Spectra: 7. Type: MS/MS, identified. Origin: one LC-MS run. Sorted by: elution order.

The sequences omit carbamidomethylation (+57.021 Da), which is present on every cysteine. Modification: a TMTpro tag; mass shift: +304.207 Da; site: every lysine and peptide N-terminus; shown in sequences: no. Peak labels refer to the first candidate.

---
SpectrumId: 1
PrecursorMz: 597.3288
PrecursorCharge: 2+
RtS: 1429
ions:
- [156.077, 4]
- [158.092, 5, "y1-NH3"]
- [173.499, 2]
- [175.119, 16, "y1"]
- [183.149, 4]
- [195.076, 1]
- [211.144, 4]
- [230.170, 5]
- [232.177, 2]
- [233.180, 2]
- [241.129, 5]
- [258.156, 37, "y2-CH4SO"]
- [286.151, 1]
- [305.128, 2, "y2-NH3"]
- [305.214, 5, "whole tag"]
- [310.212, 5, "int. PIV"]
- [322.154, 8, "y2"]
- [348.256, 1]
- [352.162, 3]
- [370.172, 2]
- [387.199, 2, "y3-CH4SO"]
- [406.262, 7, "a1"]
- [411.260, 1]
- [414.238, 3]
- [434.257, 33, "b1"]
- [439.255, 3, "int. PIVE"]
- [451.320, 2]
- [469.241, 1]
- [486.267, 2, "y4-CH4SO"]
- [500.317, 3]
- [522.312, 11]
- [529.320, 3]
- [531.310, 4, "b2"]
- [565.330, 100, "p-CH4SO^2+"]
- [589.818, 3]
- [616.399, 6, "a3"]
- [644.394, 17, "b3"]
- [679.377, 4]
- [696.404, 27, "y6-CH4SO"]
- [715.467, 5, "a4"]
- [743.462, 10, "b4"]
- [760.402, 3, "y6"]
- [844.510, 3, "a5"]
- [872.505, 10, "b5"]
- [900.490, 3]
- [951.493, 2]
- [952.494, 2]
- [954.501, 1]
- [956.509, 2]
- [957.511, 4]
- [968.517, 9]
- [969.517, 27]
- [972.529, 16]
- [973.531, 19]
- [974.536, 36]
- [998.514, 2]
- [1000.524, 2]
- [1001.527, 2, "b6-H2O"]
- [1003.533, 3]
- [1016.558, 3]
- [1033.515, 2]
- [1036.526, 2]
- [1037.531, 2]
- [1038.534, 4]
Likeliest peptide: EPIVEM[Oxidation]R
Reliability: almost certain
Modifications: oxidation on M6
Share of listed intensity explained: 60%
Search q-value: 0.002
Observed mass: 1192.643 Da
Order not shown by the fragments: none

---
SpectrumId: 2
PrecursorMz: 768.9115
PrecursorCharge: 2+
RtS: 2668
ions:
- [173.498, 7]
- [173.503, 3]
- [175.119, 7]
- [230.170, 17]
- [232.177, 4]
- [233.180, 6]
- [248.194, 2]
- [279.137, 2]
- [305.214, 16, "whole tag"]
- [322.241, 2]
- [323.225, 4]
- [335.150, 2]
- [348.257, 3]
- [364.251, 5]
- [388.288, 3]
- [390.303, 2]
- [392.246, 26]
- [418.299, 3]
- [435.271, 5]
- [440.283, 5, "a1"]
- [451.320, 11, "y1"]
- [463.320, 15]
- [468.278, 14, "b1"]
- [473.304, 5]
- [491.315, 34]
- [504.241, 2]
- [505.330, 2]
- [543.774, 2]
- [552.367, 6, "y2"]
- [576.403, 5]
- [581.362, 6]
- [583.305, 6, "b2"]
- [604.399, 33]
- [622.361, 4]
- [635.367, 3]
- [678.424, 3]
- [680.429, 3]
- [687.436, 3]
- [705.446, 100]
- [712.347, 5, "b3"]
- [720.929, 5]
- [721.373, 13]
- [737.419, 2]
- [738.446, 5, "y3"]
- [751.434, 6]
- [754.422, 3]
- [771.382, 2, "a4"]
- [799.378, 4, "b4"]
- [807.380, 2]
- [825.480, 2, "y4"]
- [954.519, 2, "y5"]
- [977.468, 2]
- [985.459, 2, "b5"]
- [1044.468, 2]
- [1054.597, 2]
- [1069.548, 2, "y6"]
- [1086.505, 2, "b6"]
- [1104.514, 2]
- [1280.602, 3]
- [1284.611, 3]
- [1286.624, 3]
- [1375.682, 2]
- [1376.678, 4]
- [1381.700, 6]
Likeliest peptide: YDESWTK
Reliability: highly likely
Modifications: only the fixed ones
Share of listed intensity explained: 18%
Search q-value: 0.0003
Observed mass: 1535.808 Da
Order not shown by the fragments: none

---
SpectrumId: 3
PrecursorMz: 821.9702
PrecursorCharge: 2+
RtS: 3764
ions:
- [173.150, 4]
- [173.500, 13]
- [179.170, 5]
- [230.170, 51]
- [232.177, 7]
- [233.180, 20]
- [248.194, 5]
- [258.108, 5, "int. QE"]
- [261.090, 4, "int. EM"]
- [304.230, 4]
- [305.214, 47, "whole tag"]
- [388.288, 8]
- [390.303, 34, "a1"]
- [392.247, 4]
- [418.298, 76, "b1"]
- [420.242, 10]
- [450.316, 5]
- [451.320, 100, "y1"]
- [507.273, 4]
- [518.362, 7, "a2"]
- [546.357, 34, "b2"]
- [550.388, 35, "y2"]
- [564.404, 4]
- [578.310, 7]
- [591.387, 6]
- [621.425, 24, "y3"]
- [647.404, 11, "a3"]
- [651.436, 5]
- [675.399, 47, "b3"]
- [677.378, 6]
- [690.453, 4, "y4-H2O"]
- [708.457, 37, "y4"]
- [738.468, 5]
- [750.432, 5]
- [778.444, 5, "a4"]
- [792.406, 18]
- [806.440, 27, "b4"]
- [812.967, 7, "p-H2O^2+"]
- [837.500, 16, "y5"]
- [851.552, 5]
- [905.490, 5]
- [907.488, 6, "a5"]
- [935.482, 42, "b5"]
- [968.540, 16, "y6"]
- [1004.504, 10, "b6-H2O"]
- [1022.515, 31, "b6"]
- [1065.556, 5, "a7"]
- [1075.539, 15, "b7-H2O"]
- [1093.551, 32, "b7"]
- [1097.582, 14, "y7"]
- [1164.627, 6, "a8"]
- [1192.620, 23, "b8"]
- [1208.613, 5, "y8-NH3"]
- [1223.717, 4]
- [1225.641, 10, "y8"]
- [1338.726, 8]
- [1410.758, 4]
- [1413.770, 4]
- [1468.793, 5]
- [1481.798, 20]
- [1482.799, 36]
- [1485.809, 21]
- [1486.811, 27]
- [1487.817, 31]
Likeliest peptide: LQEMESAVK
Reliability: almost certain
Modifications: only the fixed ones
Share of listed intensity explained: 67%
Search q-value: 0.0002
Observed mass: 1641.926 Da
Order not shown by the fragments: none

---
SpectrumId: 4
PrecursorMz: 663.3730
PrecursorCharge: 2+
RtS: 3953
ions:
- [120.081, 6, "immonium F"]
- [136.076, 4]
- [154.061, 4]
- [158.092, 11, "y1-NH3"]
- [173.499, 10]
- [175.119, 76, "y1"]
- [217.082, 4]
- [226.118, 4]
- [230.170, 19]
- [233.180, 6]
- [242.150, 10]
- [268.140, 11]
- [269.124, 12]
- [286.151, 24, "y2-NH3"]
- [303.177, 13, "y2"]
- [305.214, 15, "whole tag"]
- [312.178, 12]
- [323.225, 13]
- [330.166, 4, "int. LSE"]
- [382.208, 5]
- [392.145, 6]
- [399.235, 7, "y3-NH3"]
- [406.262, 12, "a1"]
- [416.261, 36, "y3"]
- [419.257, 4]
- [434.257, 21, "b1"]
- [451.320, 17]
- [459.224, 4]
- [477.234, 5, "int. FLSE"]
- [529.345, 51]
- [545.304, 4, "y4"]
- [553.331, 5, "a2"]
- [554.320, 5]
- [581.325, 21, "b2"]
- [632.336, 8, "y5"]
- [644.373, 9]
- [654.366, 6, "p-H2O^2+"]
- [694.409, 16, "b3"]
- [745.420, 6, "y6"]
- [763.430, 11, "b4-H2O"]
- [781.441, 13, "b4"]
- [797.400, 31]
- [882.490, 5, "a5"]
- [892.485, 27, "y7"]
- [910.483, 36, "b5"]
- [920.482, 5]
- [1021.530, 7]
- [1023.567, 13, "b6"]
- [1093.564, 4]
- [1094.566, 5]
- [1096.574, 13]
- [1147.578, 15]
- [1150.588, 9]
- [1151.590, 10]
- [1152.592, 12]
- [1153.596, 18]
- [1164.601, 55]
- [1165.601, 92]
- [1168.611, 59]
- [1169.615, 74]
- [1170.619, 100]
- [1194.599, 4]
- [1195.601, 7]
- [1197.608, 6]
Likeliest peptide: EFLSELQR
Reliability: almost certain
Modifications: only the fixed ones
Share of listed intensity explained: 35%
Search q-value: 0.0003
Observed mass: 1324.731 Da
Order not shown by the fragments: none

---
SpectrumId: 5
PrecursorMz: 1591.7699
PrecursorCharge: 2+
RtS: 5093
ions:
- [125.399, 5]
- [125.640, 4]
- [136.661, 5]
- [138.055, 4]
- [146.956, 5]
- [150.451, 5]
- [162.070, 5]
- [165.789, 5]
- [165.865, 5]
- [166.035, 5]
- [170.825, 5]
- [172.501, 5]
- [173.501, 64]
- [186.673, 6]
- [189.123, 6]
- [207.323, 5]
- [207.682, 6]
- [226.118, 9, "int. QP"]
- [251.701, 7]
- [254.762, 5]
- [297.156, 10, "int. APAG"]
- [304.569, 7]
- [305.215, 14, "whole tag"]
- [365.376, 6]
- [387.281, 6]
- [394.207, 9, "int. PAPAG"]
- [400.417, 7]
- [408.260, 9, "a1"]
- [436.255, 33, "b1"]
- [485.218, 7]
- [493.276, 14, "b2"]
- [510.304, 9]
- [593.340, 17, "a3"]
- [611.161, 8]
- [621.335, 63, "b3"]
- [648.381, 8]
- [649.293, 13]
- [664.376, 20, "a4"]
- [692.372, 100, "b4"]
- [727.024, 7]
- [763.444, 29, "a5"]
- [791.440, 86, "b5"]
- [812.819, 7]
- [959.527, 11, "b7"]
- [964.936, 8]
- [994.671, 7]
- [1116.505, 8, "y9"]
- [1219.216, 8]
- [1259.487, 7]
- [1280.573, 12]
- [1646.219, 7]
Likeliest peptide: MGQAVPAPAGAPPGGQPDYSAAWAEYYR
Reliability: highly likely
Modifications: only the fixed ones
Share of listed intensity explained: 60%
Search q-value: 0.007
Observed mass: 3181.525 Da
Order not shown by the fragments: P6-A7, P8-Y19, S20-R28

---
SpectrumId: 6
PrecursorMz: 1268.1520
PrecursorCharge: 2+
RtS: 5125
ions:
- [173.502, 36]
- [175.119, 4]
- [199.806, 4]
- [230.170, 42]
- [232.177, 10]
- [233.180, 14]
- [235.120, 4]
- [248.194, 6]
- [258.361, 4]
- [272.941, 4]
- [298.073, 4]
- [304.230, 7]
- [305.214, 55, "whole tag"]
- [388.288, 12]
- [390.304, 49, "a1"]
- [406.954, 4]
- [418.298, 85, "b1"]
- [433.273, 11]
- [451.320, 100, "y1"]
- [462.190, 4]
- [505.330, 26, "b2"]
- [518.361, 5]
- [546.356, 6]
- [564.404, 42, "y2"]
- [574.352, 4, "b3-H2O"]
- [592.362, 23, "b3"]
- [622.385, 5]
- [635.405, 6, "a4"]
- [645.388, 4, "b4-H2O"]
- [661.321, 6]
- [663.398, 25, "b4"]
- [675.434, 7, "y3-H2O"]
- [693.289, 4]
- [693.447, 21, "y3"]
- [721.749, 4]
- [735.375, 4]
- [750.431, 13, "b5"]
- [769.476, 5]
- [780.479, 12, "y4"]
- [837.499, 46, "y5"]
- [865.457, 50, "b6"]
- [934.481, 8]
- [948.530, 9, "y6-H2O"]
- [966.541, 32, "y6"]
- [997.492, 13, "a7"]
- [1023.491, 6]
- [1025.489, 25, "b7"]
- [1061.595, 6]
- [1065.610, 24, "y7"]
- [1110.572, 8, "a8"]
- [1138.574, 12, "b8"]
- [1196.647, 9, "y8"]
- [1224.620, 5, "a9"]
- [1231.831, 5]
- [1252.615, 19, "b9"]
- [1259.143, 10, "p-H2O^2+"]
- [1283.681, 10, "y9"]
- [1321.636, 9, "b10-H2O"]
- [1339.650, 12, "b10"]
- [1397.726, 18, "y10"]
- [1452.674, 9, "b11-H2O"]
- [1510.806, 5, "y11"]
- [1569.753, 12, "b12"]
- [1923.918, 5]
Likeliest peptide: ISSASDCINSMVEGSELK
Reliability: almost certain
Modifications: only the fixed ones
Share of listed intensity explained: 77%
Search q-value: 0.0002
Observed mass: 2534.289 Da
Order not shown by the fragments: none

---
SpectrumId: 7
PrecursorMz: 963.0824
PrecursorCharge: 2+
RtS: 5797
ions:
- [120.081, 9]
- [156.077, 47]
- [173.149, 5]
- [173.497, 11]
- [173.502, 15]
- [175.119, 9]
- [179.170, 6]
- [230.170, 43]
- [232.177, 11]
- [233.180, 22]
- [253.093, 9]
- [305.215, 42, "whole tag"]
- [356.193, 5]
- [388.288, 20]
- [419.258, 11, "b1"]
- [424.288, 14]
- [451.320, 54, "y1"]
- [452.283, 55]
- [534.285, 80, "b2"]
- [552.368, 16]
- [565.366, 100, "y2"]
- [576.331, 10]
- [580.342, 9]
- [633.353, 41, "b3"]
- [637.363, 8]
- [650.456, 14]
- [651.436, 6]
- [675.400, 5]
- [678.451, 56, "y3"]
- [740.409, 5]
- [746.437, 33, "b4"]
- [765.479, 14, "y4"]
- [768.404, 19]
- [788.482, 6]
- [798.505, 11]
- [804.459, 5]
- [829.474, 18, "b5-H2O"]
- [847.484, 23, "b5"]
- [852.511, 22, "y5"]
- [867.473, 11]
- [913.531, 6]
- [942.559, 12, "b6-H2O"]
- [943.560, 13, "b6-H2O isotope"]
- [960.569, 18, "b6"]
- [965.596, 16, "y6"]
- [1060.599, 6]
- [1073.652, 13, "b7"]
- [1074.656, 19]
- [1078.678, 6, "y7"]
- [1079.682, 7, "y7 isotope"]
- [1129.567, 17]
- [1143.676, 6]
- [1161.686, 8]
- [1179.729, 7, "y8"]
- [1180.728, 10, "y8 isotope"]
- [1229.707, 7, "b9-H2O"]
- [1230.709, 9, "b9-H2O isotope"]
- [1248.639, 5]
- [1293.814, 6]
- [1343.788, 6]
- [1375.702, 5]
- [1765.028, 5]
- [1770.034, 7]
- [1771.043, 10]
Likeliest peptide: NDVLTLLSSINK
Reliability: almost certain
Modifications: only the fixed ones
Share of listed intensity explained: 55%
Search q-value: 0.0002
Observed mass: 1924.150 Da
Order not shown by the fragments: none

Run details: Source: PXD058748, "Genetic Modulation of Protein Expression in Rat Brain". The specimen is from Rattus norvegicus. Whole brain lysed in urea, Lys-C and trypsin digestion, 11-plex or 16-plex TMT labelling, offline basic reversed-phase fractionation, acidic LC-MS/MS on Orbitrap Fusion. Experimental condition: material: whole brain. The enzyme used for digestion was trypsin. Spectra were acquired by HCD fragmentation; the instrument was Orbitrap Fusion.